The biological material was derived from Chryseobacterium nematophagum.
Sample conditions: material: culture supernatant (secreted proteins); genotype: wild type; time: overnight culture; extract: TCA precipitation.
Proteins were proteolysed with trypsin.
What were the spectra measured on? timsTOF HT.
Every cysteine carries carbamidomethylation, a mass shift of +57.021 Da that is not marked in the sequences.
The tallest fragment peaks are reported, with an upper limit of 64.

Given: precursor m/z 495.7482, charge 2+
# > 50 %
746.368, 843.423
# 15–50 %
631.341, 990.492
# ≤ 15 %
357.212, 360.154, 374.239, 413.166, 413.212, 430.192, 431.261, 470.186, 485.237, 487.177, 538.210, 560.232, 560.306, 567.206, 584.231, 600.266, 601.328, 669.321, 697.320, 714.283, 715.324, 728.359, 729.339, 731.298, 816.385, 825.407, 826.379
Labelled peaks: 374.239 y3+ +NIK, 431.261 y4+ +G, 560.306 y5+ +E, 631.341 y6+ +A, 746.368 y7+ +D, 843.423 y8+ +P, 360.154 b3+ +FPD, 560.232 b5+ +AE, 731.298 b7+ +GN, 357.212 y3-NH3+, 728.359 y7-H2O+, 729.339 y7-NH3+, 825.407 y8-H2O+, 413.212 y8-H2O++, 714.283 b7-NH3+, 826.379 b8-H2O+, 990.492 parent+, 413.166 internal PDAE, 470.186 internal PDAEG, 584.231 internal PDAEGN
Candidates:
1) FPDAEGNIK, probability 0.99
Modifications: none; Calculated monoisotopic mass: 989.4818 Da; Mass error: +0.0 ppm; Explained intensity: 93%; Order taken from the database: I8-K9